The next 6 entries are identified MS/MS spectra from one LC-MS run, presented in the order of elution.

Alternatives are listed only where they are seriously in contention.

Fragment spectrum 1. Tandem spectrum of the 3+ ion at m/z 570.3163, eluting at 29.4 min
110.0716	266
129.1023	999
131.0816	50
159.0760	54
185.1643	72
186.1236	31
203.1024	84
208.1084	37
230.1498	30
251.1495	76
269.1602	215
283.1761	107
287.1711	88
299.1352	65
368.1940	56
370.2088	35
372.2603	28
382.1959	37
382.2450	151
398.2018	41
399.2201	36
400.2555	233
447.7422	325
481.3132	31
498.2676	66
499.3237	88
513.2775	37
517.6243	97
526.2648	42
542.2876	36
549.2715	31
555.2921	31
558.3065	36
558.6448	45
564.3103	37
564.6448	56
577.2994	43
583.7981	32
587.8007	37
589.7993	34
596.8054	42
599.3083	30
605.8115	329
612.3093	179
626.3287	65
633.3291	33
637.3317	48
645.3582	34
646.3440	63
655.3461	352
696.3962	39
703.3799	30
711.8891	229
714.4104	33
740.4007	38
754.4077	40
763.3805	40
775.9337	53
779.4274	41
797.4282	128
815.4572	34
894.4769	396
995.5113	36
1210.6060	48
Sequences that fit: {"GTKLVGGTTPGKGGQTHL": 0.99}
Error: +0.2 ppm; Backbone bonds with an ion: 14 of 17; Precursor neutral mass: 1707.927 Da
Fragment ions:
110.0716	266	H immonium
129.1023	999	?
131.0816	50	a2
159.0760	54	b2
185.1643	72	?
186.1236	31	int(GK)
203.1024	84	int(TT)
208.1084	37	?
230.1498	30	int(TK)
251.1495	76	y2-H2O
269.1602	215	y2
283.1761	107	int(PGK)
287.1711	88	b3
299.1352	65	?
368.1940	56	?
370.2088	35	y3
372.2603	28	a4
382.1959	37	?
382.2450	151	b4-H2O
398.2018	41	?
399.2201	36	y8^2+
400.2555	233	b4
447.7422	325	y9^2+
481.3132	31	b5-H2O
498.2676	66	y4
499.3237	88	b5
513.2775	37	?
517.6243	97	y16^3+
526.2648	42	?
542.2876	36	?
549.2715	31	?
555.2921	31	y5
558.3065	36	?
558.6448	45	?
564.3103	37	prec-H2O^3+
564.6448	56	prec-NH3^3+
577.2994	43	y12^2+
583.7981	32	?
587.8007	37	?
589.7993	34	?
596.8054	42	y13-H2O^2+
599.3083	30	?
605.8115	329	y13^2+
612.3093	179	y6
626.3287	65	?
633.3291	33	?
637.3317	48	?
645.3582	34	?
646.3440	63	y14-H2O^2+
655.3461	352	y14^2+
696.3962	39	b8-H2O
703.3799	30	y15-NH3^2+
711.8891	229	y15^2+
714.4104	33	b8
740.4007	38	y7
754.4077	40	?
763.3805	40	?
775.9337	53	y16^2+
779.4274	41	?
797.4282	128	y8
815.4572	34	b9
894.4769	396	y9
995.5113	36	?
1210.6060	48	y13

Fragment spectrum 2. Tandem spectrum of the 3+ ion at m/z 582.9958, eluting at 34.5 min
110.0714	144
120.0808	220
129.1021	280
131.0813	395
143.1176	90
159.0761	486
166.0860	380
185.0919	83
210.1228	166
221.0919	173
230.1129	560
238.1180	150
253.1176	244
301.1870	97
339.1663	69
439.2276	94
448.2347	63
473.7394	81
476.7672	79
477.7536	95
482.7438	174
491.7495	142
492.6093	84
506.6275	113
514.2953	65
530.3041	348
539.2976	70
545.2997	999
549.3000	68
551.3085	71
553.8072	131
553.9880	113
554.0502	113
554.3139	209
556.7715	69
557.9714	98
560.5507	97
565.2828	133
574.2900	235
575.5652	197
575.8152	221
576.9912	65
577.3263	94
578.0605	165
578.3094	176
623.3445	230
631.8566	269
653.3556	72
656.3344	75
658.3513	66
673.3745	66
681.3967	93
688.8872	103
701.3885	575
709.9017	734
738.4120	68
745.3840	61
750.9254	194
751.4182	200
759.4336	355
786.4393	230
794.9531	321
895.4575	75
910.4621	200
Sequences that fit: {"SAAVGVGPRPPRERGQL": 0.90}
Error: +0.4 ppm; Backbone bonds with an ion: 6 of 16; Precursor neutral mass: 1745.966 Da
Fragment ions:
110.0714	144	?
120.0808	220	?
129.1021	280	?
131.0813	395	a2
143.1176	90	?
159.0761	486	b2
166.0860	380	?
185.0919	83	?
210.1228	166	?
221.0919	173	?
230.1129	560	b3
238.1180	150	?
253.1176	244	?
301.1870	97	?
339.1663	69	?
439.2276	94	?
448.2347	63	?
473.7394	81	?
476.7672	79	y8^2+
477.7536	95	?
482.7438	174	?
491.7495	142	?
492.6093	84	?
506.6275	113	y14^3+
514.2953	65	?
530.3041	348	y15^3+
539.2976	70	?
545.2997	999	?
549.3000	68	?
551.3085	71	?
553.8072	131	?
553.9880	113	?
554.0502	113	?
554.3139	209	?
556.7715	69	?
557.9714	98	?
560.5507	97	?
565.2828	133	?
574.2900	235	?
575.5652	197	?
575.8152	221	?
576.9912	65	prec-H2O^3+
577.3263	94	prec-H2O^3+ M+1
578.0605	165	?
578.3094	176	?
623.3445	230	y11-NH3^2+
631.8566	269	y11^2+
653.3556	72	?
656.3344	75	?
658.3513	66	?
673.3745	66	?
681.3967	93	y12^2+
688.8872	103	?
701.3885	575	y13-NH3^2+
709.9017	734	y13^2+
738.4120	68	?
745.3840	61	?
750.9254	194	y14-NH3^2+
751.4182	200	?
759.4336	355	y14^2+
786.4393	230	y15-NH3^2+
794.9531	321	y15^2+
895.4575	75	?
910.4621	200	?

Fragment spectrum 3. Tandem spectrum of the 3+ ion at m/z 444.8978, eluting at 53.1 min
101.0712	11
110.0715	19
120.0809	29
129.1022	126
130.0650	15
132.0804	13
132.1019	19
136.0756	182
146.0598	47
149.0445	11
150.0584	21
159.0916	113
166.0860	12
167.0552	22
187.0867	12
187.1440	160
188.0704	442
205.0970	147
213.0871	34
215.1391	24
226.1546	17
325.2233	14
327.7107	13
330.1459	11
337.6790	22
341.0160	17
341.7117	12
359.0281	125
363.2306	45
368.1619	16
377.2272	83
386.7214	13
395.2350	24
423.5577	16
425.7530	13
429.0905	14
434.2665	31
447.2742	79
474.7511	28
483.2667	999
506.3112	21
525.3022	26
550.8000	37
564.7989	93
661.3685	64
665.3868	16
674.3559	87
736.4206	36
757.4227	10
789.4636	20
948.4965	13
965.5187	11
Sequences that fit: {"RLRAGGAAPDYW": 0.90}
Error: -1.4 ppm; Backbone bonds with an ion: 5 of 11; Precursor neutral mass: 1331.672 Da
Fragment ions:
101.0712	11	?
110.0715	19	?
120.0809	29	?
129.1022	126	?
130.0650	15	?
132.0804	13	?
132.1019	19	?
136.0756	182	Y immonium
146.0598	47	?
149.0445	11	?
150.0584	21	?
159.0916	113	W immonium
166.0860	12	?
167.0552	22	?
187.0867	12	y1-H2O
187.1440	160	?
188.0704	442	?
205.0970	147	y1
213.0871	34	int(PD)
215.1391	24	?
226.1546	17	?
325.2233	14	?
327.7107	13	?
330.1459	11	?
337.6790	22	?
341.0160	17	?
341.7117	12	b7^2+
359.0281	125	?
363.2306	45	?
368.1619	16	y2
377.2272	83	b8^2+
386.7214	13	?
395.2350	24	?
423.5577	16	?
425.7530	13	b9^2+
429.0905	14	?
434.2665	31	?
447.2742	79	?
474.7511	28	b10-NH3^2+
483.2667	999	b10^2+
506.3112	21	?
525.3022	26	?
550.8000	37	?
564.7989	93	b11^2+
661.3685	64	?
665.3868	16	b7-NH3
674.3559	87	?
736.4206	36	b8-NH3
757.4227	10	?
789.4636	20	?
948.4965	13	b10-NH3
965.5187	11	b10

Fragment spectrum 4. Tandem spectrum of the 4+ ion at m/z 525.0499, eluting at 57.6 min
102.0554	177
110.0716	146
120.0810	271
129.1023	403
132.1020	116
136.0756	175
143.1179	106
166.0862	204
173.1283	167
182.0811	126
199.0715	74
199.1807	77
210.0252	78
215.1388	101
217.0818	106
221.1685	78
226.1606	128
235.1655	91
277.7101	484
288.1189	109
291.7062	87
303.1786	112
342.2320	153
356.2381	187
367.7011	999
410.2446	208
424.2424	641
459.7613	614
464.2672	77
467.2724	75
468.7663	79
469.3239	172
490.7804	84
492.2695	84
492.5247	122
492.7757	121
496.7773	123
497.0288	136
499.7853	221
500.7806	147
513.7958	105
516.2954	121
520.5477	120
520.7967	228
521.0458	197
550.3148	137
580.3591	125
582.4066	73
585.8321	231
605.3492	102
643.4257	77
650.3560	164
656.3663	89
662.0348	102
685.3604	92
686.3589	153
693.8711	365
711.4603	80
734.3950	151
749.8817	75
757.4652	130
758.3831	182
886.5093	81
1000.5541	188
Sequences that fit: {"RAKLLESEAVNENLRKNL": 0.99}
Error: +0.1 ppm; Backbone bonds with an ion: 12 of 17; Precursor neutral mass: 2096.170 Da
Fragment ions:
102.0554	177	E immonium
110.0716	146	?
120.0810	271	?
129.1023	403	?
132.1020	116	y1
136.0756	175	?
143.1179	106	?
166.0862	204	?
173.1283	167	?
182.0811	126	?
199.0715	74	?
199.1807	77	?
210.0252	78	?
215.1388	101	?
217.0818	106	?
221.1685	78	?
226.1606	128	b4-H2O^2+
235.1655	91	b4^2+
277.7101	484	?
288.1189	109	int(SEA)
291.7062	87	b5^2+
303.1786	112	?
342.2320	153	?
356.2381	187	b3
367.7011	999	?
410.2446	208	?
424.2424	641	?
459.7613	614	?
464.2672	77	b8^2+
467.2724	75	?
468.7663	79	?
469.3239	172	b4
490.7804	84	b9-H2O^2+
492.2695	84	y8-NH3^2+
492.5247	122	?
492.7757	121	?
496.7773	123	?
497.0288	136	?
499.7853	221	b9^2+
500.7806	147	y8^2+
513.7958	105	?
516.2954	121	?
520.5477	120	prec-H2O^4+
520.7967	228	prec-NH3^4+
521.0458	197	prec-NH3^4+ M+1
550.3148	137	y9^2+
580.3591	125	?
582.4066	73	b5
585.8321	231	y10^2+
605.3492	102	?
643.4257	77	y5
650.3560	164	y11^2+
656.3663	89	?
662.0348	102	?
685.3604	92	y12-NH3^2+
686.3589	153	?
693.8711	365	y12^2+
711.4603	80	b6
734.3950	151	?
749.8817	75	y13-NH3^2+
757.4652	130	y6
758.3831	182	y13^2+
886.5093	81	y7
1000.5541	188	y8

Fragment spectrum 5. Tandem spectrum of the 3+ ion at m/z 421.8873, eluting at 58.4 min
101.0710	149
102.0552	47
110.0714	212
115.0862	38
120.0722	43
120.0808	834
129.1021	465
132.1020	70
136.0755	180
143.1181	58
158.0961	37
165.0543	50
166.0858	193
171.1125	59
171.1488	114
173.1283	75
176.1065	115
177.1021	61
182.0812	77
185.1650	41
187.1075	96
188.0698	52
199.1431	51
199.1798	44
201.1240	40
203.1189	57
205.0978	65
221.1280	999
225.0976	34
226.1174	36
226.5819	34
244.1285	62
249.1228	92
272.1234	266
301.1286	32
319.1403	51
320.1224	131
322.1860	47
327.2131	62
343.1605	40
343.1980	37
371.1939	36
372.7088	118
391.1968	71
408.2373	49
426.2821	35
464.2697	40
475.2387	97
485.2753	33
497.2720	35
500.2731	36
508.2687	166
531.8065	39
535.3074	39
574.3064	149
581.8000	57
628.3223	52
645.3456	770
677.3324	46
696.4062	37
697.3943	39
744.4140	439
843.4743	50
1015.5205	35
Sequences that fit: {"TFGDVVAVRHY": 0.99}
Error: -0.6 ppm; Backbone bonds with an ion: 9 of 10; Precursor neutral mass: 1262.640 Da
Fragment ions:
101.0710	149	?
102.0552	47	?
110.0714	212	H immonium
115.0862	38	?
120.0722	43	?
120.0808	834	F immonium
129.1021	465	?
132.1020	70	?
136.0755	180	Y immonium
143.1181	58	int(VA-CO)
158.0961	37	?
165.0543	50	?
166.0858	193	?
171.1125	59	int(VA)
171.1488	114	int(VV-CO)
173.1283	75	?
176.1065	115	?
177.1021	61	int(FG-CO)
182.0812	77	y1
185.1650	41	?
187.1075	96	?
188.0698	52	?
199.1431	51	int(VV)
199.1798	44	?
201.1240	40	?
203.1189	57	?
205.0978	65	int(FG)
221.1280	999	a2
225.0976	34	?
226.1174	36	?
226.5819	34	?
244.1285	62	?
249.1228	92	b2
272.1234	266	int(GDV)
301.1286	32	y2-H2O
319.1403	51	y2
320.1224	131	int(FGD)
322.1860	47	?
327.2131	62	int(AVR)
343.1605	40	?
343.1980	37	?
371.1939	36	int(GDVV)
372.7088	118	y6^2+
391.1968	71	?
408.2373	49	?
426.2821	35	int(VAVR)
464.2697	40	int(AVRH)
475.2387	97	y3
485.2753	33	?
497.2720	35	?
500.2731	36	?
508.2687	166	y9^2+
531.8065	39	?
535.3074	39	?
574.3064	149	y4
581.8000	57	y10^2+
628.3223	52	y5-NH3
645.3456	770	y5
677.3324	46	?
696.4062	37	?
697.3943	39	?
744.4140	439	y6
843.4743	50	y7
1015.5205	35	y9

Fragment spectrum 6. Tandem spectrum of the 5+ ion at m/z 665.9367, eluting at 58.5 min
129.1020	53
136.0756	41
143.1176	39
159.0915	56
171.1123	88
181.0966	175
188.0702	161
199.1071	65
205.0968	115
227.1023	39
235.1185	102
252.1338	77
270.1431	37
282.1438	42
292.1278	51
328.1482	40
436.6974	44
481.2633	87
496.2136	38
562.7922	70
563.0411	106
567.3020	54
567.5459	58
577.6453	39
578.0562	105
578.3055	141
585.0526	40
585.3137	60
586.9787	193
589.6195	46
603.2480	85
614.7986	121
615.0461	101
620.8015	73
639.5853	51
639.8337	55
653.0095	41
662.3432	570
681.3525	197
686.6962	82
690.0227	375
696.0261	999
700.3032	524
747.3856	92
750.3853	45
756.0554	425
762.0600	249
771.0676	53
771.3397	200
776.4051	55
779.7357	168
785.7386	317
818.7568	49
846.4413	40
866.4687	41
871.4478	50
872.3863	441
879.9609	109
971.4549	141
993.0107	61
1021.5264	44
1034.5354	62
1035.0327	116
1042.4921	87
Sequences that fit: {"KIYRERDSERAPASVPETPTAVTAPHSSSW": 0.90}
Error: -0.5 ppm; Backbone bonds with an ion: 12 of 29; Precursor neutral mass: 3324.647 Da
Fragment ions:
129.1020	53	?
136.0756	41	Y immonium
143.1176	39	int(AV-CO)
159.0915	56	W immonium
171.1123	88	int(AV)
181.0966	175	int(TP-H2O)
188.0702	161	?
199.1071	65	int(TP)
205.0968	115	y1
227.1023	39	int(PE)
235.1185	102	int(PH)
252.1338	77	int(PTA-H2O)
270.1431	37	int(PTA)
282.1438	42	?
292.1278	51	y2
328.1482	40	int(PET)
436.6974	44	y8^2+
481.2633	87	b7^2+
496.2136	38	int(PHSSS)
562.7922	70	?
563.0411	106	?
567.3020	54	?
567.5459	58	?
577.6453	39	?
578.0562	105	?
578.3055	141	?
585.0526	40	?
585.3137	60	?
586.9787	193	b15^3+
589.6195	46	?
603.2480	85	y5
614.7986	121	?
615.0461	101	?
620.8015	73	y12^2+
639.5853	51	?
639.8337	55	?
653.0095	41	?
662.3432	570	b17^3+
681.3525	197	?
686.6962	82	?
690.0227	375	?
696.0261	999	b18^3+
700.3032	524	y6
747.3856	92	?
750.3853	45	?
756.0554	425	?
762.0600	249	b20^3+
771.0676	53	?
771.3397	200	y7
776.4051	55	?
779.7357	168	?
785.7386	317	b21^3+
818.7568	49	b22^3+
846.4413	40	?
866.4687	41	?
871.4478	50	b15-NH3^2+
872.3863	441	y8
879.9609	109	b15^2+
971.4549	141	y9
993.0107	61	b17^2+
1021.5264	44	?
1034.5354	62	b18-H2O^2+
1035.0327	116	b18-H2O^2+ M+1
1042.4921	87	y10

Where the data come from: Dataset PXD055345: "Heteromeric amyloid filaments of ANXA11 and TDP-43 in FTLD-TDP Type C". Organism: Homo sapiens. The sample: material: prefrontal cortex, sarkosyl-insoluble filament extract; clinical group: FTLD-TDP type C; extract: sarkosyl-insoluble, chymotrypsin digest; fraction: 4. Proteins were cut into peptides with chymotrypsin. Mass spectrometer Q Exactive Plus, fragmentation HCD.